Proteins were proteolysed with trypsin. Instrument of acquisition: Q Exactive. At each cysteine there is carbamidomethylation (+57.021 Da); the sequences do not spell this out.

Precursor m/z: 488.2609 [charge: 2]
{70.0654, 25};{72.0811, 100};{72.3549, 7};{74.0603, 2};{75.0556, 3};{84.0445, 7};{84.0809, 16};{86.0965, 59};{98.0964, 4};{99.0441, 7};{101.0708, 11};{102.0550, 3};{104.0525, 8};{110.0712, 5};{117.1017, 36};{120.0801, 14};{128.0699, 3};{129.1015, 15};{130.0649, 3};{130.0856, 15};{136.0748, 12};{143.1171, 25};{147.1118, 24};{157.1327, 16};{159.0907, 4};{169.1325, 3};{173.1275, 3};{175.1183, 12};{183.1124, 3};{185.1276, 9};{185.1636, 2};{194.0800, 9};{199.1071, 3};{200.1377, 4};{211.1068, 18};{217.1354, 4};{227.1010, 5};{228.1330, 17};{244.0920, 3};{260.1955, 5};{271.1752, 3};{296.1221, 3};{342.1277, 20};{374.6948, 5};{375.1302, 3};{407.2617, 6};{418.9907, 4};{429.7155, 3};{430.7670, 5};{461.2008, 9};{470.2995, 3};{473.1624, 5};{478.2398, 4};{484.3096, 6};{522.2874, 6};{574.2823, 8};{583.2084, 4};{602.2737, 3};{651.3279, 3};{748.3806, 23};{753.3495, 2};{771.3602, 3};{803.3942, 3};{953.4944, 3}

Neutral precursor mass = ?
It is 974.507 Da, since (m/z − 1.00728) × 2 gives that value.

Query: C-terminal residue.
Lysine, K.

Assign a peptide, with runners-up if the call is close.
{"VQPEDFLK": "strong, 90%"}

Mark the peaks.
70.0654 immonium P | 72.0811 immonium V | 84.0445 immonium E-H2O | 84.0809 immonium K-NH3 | 86.0965 immonium L/I | 101.0708 immonium Q | 102.0550 immonium E | 120.0801 immonium F | 129.1015 y1-H2O+ | 130.0856 y1-NH3+ | 147.1118 y1+ | 199.1071 int. PE-CO | 200.1377 a2+ | 211.1068 b2-NH3+ | 227.1010 int. PE | 228.1330 b2+ | 260.1955 y2+ | 342.1277 int. PED | 374.6948 y6++ | 407.2617 y3+ | 429.7155 y7-H2O++ | 522.2874 y4+ | 602.2737 int. PEDFL | 651.3279 y5+ | 748.3806 y6+

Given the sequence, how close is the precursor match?
m/z (calc) = 488.2609; error = -0.1 ppm.

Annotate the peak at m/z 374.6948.
At m/z 374.6948: y6++, corresponding to the last 6 residues (PEDFLK), charge 2+.

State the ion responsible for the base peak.
At m/z 72.0811: immonium V, corresponding to the immonium ion of valine.

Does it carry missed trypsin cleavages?
None.